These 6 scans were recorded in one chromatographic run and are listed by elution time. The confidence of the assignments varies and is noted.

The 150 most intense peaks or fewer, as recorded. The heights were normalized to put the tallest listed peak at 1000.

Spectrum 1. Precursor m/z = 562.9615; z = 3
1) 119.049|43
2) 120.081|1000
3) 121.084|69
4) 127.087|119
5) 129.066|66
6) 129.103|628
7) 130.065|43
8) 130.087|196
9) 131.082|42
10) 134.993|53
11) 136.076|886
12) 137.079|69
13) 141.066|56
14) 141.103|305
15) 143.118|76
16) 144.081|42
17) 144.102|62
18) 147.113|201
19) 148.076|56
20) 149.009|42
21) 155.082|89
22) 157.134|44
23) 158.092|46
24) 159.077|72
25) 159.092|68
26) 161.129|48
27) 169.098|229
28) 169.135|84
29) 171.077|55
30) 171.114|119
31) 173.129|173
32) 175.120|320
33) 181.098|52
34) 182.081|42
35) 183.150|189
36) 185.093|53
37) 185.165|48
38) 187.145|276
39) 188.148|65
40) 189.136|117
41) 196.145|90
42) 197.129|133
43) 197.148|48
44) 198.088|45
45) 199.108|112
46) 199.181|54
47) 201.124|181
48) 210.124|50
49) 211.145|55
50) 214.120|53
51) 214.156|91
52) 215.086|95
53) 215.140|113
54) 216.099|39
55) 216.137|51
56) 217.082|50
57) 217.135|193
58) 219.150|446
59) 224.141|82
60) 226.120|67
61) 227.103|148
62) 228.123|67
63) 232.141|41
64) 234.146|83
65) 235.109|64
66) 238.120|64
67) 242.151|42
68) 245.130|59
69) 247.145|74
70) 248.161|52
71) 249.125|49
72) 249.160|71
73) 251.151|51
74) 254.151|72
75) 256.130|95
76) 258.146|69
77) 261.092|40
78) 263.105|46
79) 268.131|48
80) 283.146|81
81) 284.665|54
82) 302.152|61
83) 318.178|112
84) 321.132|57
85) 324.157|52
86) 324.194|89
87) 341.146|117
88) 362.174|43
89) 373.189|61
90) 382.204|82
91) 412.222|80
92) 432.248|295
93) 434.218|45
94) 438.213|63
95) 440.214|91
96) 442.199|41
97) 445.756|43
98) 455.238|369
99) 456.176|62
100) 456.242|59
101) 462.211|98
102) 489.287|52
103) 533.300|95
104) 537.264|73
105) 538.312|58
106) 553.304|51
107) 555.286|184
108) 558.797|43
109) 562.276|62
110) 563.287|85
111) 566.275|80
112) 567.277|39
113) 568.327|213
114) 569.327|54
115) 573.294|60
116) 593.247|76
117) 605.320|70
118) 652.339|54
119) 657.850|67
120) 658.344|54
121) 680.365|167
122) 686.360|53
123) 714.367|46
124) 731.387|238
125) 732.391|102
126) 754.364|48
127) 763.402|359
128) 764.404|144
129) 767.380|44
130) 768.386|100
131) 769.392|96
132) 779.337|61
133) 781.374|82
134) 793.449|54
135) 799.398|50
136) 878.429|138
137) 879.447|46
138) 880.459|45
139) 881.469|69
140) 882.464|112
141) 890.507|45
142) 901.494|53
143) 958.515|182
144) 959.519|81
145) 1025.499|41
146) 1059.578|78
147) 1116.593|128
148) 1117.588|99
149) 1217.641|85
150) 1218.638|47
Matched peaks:
| m/z | ion |
|---|---|
| 175.120 | y1 |
| 318.178 | y2 |
| 455.238 | y3 |
| 228.123 | y3^2+ |
| 568.327 | y4 |
| 284.665 | y4^2+ |
| 731.387 | y5 |
| 901.494 | y7 |
| 958.515 | y8 |
| 1116.593 | y10 |
| 558.797 | y10^2+ |
| 1217.641 | y11 |
| 657.850 | y12^2+ |
| 686.360 | y13^2+ |
| 169.098 | b2 |
| 373.189 | b4 |
| 158.092 | y1-NH3 |
| 438.213 | y3-NH3 |
| 714.367 | y5-NH3 |
| 141.103 | a2 |
| 198.088 | int GTG-H2O |
| 216.099 | int GTG |
| 238.120 | int GPT-H2O |
| 256.130 | int GPT |
| 302.152 | int PFG |
| 120.081 | imm. F |
| 136.076 | imm. Y |
| 121.084 | imm. F isotope |
| 137.079 | imm. Y isotope |
| 456.242 | y3 isotope |
| 569.327 | y4 isotope |
| 732.391 | y5 isotope |
| 959.519 | y8 isotope |
| 1117.588 | y10 isotope |
| 1218.638 | y11 isotope |
Best candidate: APFGPTGTGGLYIHE[Methyl]R (0.80) or APFGPTGTGGLYIHER[Methyl] (0.05)
Organism: Kuenenia stuttgartiensis

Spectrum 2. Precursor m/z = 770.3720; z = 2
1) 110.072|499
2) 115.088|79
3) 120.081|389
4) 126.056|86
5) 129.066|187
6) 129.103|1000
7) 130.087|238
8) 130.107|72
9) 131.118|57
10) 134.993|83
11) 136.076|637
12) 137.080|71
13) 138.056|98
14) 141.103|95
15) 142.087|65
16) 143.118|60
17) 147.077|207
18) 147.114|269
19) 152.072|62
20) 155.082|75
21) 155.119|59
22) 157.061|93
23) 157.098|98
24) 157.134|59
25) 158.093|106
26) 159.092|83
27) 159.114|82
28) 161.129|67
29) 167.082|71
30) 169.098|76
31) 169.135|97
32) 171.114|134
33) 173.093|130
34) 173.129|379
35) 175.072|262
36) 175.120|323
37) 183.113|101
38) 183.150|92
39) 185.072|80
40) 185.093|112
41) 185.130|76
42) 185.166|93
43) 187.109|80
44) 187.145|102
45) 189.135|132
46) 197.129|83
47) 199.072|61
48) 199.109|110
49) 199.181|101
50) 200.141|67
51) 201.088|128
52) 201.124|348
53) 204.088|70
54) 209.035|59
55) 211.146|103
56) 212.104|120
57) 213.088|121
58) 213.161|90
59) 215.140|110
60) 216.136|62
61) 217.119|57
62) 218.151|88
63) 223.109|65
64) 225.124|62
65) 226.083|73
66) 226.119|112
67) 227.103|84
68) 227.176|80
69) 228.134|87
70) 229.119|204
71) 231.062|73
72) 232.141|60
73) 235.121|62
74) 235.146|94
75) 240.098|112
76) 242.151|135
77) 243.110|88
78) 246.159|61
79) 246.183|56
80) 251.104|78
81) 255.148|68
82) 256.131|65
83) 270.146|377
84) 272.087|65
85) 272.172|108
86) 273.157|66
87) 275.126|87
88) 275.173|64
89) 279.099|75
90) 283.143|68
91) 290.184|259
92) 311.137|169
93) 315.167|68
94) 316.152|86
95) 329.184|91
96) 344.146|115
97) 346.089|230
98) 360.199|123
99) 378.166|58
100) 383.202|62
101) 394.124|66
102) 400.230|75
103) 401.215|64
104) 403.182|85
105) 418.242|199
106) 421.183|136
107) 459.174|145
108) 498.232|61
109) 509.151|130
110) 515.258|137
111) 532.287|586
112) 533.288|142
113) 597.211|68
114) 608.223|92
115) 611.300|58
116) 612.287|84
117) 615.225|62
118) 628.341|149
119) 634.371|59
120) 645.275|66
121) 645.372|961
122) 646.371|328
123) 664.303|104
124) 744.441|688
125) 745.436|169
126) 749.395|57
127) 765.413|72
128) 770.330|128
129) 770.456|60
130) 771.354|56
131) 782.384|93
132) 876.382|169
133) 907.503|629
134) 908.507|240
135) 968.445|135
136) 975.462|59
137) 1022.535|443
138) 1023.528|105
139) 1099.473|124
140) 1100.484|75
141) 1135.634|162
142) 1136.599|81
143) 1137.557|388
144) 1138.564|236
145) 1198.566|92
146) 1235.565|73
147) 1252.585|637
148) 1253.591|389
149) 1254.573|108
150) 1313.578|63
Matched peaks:
| m/z | ion |
|---|---|
| 189.135 | y1 |
| 290.184 | y2 |
| 418.242 | y3 |
| 532.287 | y4 |
| 645.372 | y5 |
| 744.441 | y6 |
| 907.503 | y7 |
| 1022.535 | y8 |
| 1137.557 | y9 |
| 1252.585 | y10 |
| 175.072 | b2 |
| 403.182 | b4 |
| 272.172 | y2-H2O |
| 273.157 | y2-NH3 |
| 400.230 | y3-H2O |
| 401.215 | y3-NH3 |
| 515.258 | y4-NH3 |
| 628.341 | y5-NH3 |
| 1235.565 | y10-NH3 |
| 157.061 | b2-H2O |
| 270.146 | b3-H2O |
| 615.225 | b6-H2O |
| 147.077 | a2 |
| 316.152 | int SID |
| 344.146 | int IDD |
| 346.089 | int DDD |
| 378.166 | int DYV |
| 394.124 | int DDY |
| 459.174 | int IDDD |
| 509.151 | int DDDY |
| 136.076 | imm. Y |
| 137.080 | imm. Y isotope |
| 533.288 | y4 isotope |
| 646.371 | y5 isotope |
| 908.507 | y7 isotope |
| 1138.564 | y9 isotope |
| 1253.591 | y10 isotope |
Best candidate: SSIDDDYVLNQTR[Methyl] (0.85) or other (0.15)
Precursor mass error: +5.3 ppm; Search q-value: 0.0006; Order not shown by the fragments: none

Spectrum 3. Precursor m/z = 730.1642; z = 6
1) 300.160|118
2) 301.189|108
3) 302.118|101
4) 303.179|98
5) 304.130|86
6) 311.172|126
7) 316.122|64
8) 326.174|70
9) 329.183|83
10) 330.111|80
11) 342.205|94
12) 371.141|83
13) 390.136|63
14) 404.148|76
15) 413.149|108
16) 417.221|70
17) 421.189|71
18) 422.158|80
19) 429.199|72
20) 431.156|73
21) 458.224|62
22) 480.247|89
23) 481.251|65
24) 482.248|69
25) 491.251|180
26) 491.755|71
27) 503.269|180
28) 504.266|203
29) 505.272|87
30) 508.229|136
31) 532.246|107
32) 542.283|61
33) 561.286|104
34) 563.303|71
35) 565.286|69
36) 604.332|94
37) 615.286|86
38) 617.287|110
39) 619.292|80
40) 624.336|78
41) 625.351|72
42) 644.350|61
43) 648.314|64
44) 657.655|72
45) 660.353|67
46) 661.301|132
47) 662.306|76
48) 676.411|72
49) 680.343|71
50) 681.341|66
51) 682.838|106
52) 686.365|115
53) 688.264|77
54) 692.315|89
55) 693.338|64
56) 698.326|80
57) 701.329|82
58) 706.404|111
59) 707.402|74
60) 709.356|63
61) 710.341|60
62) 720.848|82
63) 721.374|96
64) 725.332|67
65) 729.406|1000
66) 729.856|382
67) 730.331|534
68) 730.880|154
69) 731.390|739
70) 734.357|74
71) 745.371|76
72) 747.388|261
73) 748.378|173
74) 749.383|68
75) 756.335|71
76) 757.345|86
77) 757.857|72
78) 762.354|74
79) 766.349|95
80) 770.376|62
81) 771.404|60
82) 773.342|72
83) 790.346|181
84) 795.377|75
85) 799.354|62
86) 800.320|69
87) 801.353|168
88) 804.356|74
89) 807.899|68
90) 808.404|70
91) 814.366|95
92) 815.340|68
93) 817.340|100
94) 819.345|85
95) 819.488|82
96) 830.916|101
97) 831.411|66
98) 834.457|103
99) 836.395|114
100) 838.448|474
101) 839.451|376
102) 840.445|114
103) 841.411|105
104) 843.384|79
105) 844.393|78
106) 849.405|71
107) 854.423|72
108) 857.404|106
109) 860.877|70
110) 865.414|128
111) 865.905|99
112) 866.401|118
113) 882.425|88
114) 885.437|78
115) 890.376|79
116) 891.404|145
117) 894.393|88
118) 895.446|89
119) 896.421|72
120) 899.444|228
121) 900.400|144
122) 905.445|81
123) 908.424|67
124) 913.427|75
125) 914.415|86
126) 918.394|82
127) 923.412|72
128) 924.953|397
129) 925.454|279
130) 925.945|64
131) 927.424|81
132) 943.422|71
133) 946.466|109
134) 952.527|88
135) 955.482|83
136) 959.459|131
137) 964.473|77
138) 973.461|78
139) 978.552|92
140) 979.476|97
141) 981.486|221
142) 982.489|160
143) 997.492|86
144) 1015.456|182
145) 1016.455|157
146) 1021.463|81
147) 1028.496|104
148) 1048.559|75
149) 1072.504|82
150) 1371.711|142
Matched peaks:
| m/z | ion |
|---|---|
| 561.286 | y4 |
| 660.353 | y5 |
| 747.388 | y6 |
| 981.486 | y8 |
| 491.251 | y8^2+ |
| 773.342 | y13^2+ |
| 688.264 | b6 |
| 801.353 | b7 |
| 914.415 | b8 |
| 1028.496 | b19^2+ |
| 964.473 | y8-NH3 |
| 482.248 | y8-H2O^2+ |
| 896.421 | b8-H2O |
| 491.755 | y8^2+ isotope |
| 982.489 | y8 isotope |
Best candidate: ADWEADLLATGGIEEC[Carbamidomethyl]PARYPNM[Oxidation]HDDFSTNPHSVNYHK selected as M+2 (0.40) or ADWEADLLATGGIEEC[Carbamidomethyl]PARYPNM[Oxidation]HDDFSTN[Deamidated]PHSVNYHK selected as M+1 (0.10) or ADWEADLLATGGIEEC[Carbamidomethyl]PARYPN[Deamidated]M[Oxidation]HDDFSTNPHSVNYHK selected as M+1 (0.05) or other (0.45)

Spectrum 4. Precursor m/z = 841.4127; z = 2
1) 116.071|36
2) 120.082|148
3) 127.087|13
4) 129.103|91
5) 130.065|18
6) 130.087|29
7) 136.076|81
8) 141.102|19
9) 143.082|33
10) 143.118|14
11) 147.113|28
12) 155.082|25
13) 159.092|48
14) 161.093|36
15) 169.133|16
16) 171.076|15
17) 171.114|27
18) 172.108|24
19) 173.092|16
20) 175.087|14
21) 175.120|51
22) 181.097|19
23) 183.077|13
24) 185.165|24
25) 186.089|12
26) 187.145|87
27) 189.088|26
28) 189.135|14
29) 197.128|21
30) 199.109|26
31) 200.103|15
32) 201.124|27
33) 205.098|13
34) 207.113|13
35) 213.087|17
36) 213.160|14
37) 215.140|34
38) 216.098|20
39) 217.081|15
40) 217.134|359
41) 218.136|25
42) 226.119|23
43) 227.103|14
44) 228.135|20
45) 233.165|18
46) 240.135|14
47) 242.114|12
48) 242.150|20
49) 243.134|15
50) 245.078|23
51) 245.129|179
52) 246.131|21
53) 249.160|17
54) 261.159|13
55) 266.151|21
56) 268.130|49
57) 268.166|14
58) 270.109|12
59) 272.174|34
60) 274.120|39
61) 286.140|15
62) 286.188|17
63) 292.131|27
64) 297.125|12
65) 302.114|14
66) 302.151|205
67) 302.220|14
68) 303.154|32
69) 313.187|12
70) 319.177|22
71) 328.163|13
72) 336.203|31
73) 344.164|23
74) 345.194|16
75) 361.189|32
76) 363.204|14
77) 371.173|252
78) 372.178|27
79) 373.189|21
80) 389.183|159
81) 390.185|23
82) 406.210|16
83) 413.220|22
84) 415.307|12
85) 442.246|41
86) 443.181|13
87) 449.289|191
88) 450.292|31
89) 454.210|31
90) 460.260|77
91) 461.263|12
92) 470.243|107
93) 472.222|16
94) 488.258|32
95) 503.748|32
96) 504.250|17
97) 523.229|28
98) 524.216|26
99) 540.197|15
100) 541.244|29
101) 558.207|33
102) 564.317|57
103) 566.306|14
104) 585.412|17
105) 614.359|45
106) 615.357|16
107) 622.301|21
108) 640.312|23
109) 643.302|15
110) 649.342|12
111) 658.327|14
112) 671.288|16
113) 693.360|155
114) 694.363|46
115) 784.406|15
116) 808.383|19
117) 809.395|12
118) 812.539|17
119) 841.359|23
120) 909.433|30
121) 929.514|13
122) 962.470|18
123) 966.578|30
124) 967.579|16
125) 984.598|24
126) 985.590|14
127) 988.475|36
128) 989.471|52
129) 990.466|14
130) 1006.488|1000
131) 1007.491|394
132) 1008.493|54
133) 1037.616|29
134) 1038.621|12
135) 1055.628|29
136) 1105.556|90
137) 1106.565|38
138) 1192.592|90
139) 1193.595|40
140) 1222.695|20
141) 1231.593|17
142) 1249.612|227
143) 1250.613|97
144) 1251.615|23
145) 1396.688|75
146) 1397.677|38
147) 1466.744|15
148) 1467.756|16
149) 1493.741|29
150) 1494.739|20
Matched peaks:
| m/z | ion |
|---|---|
| 189.135 | y1 |
| 336.203 | y2 |
| 449.289 | y3 |
| 564.317 | y4 |
| 693.360 | y5 |
| 808.383 | y6 |
| 909.433 | y7 |
| 1006.488 | y8 |
| 503.748 | y8^2+ |
| 1105.556 | y9 |
| 1192.592 | y10 |
| 1249.612 | y11 |
| 1396.688 | y12 |
| 1493.741 | y13 |
| 189.088 | b2 |
| 286.140 | b3 |
| 989.471 | b10 |
| 172.108 | y1-NH3 |
| 319.177 | y2-NH3 |
| 988.475 | y8-H2O |
| 1231.593 | y11-H2O |
| 171.076 | b2-H2O |
| 268.130 | b3-H2O |
| 472.222 | b5-H2O |
| 658.327 | b7-H2O |
| 161.093 | a2 |
| 169.133 | int VP-CO |
| 171.114 | int TP-CO |
| 181.097 | int TP-H2O |
| 197.128 | int VP |
| 199.109 | int TP |
| 205.098 | int FG |
| 217.081 | int TD |
| 217.134 | int PF-CO |
| 233.165 | int LF-CO |
| 245.078 | int DE |
| 245.129 | int PF |
| 261.159 | int LF |
| 274.120 | int FGS-H2O |
| 292.131 | int FGS |
| 302.151 | int PFG |
| 389.183 | int PFGS |
| 443.181 | int PTDE |
| 558.207 | int PTDED |
| 671.288 | int PTDEDL |
| 120.082 | imm. F |
| 218.136 | int PF-CO isotope |
| 246.131 | int PF isotope |
| 303.154 | int PFG isotope |
| 390.185 | int PFGS isotope |
| 450.292 | y3 isotope |
| 504.250 | y8^2+ isotope |
| 694.363 | y5 isotope |
| 990.466 | b10 isotope |
| 1007.491 | y8 isotope |
| 1008.493 | y8 2nd isotope |
| 1106.565 | y9 isotope |
| 1193.595 | y10 isotope |
| 1250.613 | y11 isotope |
| 1251.615 | y11 2nd isotope |
| 1494.739 | y13 isotope |
Best candidate: STPFGSVPTDEDLFR[Methyl] (0.65) or other (0.35)

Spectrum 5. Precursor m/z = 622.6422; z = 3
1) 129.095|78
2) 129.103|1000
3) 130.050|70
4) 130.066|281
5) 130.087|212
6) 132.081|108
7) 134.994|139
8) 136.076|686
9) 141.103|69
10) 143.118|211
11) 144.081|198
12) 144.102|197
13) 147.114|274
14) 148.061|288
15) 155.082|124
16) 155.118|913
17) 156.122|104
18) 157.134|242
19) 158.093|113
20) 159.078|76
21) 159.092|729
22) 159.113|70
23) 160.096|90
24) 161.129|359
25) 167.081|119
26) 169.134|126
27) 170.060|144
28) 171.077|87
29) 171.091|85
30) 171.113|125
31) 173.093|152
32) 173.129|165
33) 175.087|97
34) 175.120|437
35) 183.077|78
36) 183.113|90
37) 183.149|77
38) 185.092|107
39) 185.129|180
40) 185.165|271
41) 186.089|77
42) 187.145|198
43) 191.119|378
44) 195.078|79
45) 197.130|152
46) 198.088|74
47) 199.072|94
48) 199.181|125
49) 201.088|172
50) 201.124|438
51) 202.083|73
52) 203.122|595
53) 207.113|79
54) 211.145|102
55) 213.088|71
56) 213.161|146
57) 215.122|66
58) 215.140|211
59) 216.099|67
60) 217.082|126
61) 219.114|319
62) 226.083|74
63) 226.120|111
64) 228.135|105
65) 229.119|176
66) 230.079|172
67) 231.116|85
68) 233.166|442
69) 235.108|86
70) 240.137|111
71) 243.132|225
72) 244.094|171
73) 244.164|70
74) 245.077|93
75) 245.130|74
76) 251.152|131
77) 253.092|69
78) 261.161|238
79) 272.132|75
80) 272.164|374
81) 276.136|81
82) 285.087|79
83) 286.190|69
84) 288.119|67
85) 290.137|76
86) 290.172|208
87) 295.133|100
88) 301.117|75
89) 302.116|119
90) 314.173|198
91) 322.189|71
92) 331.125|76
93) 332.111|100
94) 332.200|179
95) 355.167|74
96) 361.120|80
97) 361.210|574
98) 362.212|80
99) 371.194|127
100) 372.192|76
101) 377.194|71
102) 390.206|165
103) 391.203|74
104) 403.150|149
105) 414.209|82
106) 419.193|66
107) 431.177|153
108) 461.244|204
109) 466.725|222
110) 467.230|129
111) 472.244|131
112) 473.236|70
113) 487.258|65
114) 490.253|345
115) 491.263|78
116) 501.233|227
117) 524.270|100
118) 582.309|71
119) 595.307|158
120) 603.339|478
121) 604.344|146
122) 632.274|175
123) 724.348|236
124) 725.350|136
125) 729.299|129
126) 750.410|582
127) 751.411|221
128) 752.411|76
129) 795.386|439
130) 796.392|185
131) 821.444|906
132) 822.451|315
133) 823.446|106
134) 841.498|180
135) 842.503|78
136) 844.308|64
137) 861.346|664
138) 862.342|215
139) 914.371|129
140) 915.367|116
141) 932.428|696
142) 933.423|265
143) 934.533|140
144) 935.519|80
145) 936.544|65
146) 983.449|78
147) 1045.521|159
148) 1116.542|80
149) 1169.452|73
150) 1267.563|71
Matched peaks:
| m/z | ion |
|---|---|
| 147.114 | y1 |
| 290.172 | y2 |
| 361.210 | y3 |
| 490.253 | y4 |
| 603.339 | y5 |
| 750.410 | y6 |
| 821.444 | y7 |
| 934.533 | y8 |
| 372.192 | b3 |
| 501.233 | b4 |
| 632.274 | b5 |
| 861.346 | b7 |
| 431.177 | b7^2+ |
| 129.103 | y1-H2O |
| 130.087 | y1-NH3 |
| 272.164 | y2-H2O |
| 472.244 | y4-H2O |
| 226.120 | b2-NH3 |
| 355.167 | b3-NH3 |
| 729.299 | b6-NH3 |
| 914.371 | b8-H2O |
| 473.236 | a4 |
| 301.117 | int NDA |
| 314.173 | int LEA |
| 332.200 | int IAF |
| 361.120 | int MND |
| 371.194 | int DAIA |
| 390.206 | int FLE |
| 461.244 | int AFLE |
| 362.212 | y3 isotope |
| 604.344 | y5 isotope |
| 751.411 | y6 isotope |
| 752.411 | y6 2nd isotope |
| 822.451 | y7 isotope |
| 915.367 | b8-H2O isotope |
Best candidate: KNEEMNDAIAFLEAE[Methyl]K (0.70) or KNEEMNDAIAFLEAEK[Methyl] (0.20)
Organism: Kuenenia stuttgartiensis

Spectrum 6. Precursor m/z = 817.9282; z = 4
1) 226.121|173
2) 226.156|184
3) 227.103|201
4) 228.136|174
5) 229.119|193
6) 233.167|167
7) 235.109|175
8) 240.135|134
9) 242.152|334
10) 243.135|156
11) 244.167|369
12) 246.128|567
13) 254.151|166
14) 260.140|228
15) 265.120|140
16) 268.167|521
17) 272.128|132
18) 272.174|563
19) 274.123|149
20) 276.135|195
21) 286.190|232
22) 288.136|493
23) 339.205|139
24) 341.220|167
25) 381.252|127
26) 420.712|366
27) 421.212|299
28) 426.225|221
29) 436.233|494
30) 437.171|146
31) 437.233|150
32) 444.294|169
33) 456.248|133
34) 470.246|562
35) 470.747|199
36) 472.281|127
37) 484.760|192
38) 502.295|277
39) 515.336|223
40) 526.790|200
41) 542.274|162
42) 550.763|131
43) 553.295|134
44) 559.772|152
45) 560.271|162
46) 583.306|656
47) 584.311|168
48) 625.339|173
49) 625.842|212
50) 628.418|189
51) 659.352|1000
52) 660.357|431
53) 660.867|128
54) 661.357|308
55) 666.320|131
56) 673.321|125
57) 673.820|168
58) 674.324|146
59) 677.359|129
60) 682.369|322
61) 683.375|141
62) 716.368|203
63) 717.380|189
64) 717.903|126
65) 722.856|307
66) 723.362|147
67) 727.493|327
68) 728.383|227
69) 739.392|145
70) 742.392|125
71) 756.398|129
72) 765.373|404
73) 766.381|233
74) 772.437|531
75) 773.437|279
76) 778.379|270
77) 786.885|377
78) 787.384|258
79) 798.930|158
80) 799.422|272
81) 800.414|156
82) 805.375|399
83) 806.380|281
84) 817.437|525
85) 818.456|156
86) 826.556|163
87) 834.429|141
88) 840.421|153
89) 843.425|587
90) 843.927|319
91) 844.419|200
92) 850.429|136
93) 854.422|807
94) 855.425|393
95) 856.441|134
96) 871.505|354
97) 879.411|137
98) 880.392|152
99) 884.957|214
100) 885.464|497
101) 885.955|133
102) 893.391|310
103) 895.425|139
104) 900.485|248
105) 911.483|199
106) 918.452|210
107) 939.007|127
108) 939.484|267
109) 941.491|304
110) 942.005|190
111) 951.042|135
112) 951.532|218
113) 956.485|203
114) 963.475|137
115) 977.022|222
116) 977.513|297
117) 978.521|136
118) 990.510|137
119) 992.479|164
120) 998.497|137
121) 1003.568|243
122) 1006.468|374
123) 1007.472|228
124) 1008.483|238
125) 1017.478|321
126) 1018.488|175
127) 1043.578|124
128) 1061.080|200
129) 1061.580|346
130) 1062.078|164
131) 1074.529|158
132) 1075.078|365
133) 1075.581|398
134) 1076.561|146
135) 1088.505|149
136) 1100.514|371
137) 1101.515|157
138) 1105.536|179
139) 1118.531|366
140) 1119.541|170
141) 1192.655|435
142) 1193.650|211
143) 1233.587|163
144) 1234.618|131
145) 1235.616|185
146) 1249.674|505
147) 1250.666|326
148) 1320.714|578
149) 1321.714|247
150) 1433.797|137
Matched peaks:
| m/z | ion |
|---|---|
| 659.352 | y7 |
| 772.437 | y8 |
| 871.505 | y9 |
| 1192.655 | y12 |
| 1249.674 | y13 |
| 625.339 | y13^2+ |
| 1320.714 | y14 |
| 660.867 | y14^2+ |
| 1433.797 | y15 |
| 798.930 | y16^2+ |
| 856.441 | y17^2+ |
| 884.957 | y18^2+ |
| 941.491 | y19^2+ |
| 977.022 | y20^2+ |
| 1075.078 | y22^2+ |
| 843.425 | y25^3+ |
| 977.513 | y29^3+ |
| 436.233 | b5 |
| 583.306 | b6 |
| 682.369 | b7 |
| 739.392 | b8 |
| 854.422 | b9 |
| 1017.478 | b10 |
| 1118.531 | b11 |
| 559.772 | b11^2+ |
| 1100.514 | b11-H2O |
| 550.763 | b11-H2O^2+ |
| 226.121 | int AGP |
| 228.136 | int GAV |
| 242.152 | int ALG |
| 268.167 | int PVA |
| 272.128 | int VGD |
| 339.205 | int IAGP |
| 341.220 | int VALG |
| 381.252 | int PVAL |
| 437.171 | int GDYT |
| 437.233 | b5 isotope |
| 560.271 | b11^2+ isotope |
| 584.311 | b6 isotope |
| 625.842 | y13^2+ isotope |
| 660.357 | y7 isotope |
| 661.357 | y7 2nd isotope |
| 683.375 | b7 isotope |
| 773.437 | y8 isotope |
| 855.425 | b9 isotope |
| 885.464 | y18^2+ isotope |
| 1018.488 | b10 isotope |
| 1075.581 | y22^2+ isotope |
| 1101.515 | b11-H2O isotope |
| 1119.541 | b11 isotope |
| 1193.650 | y12 isotope |
| 1250.666 | y13 isotope |
| 1321.714 | y14 isotope |
Best candidate: HAGAVFVGDYTPVALGDYIAGPSHVLPTGGTAR selected as M+2 (0.99)
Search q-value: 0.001; Organism: Kuenenia stuttgartiensis; Order not shown by the fragments: H1-A4, P12-V13, P22-H24, P27-R33

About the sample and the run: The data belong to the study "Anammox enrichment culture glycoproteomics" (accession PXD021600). Species in the dataset: Candidatus Kuenenia stuttgartensis and Candidatus Brocadia sapporoensis. Conditions of this sample: material: enrichment culture biomass. The peptides come from proteins digested with trypsin. Mass spectrometer: Q Exactive. Fragmentation method: HCD.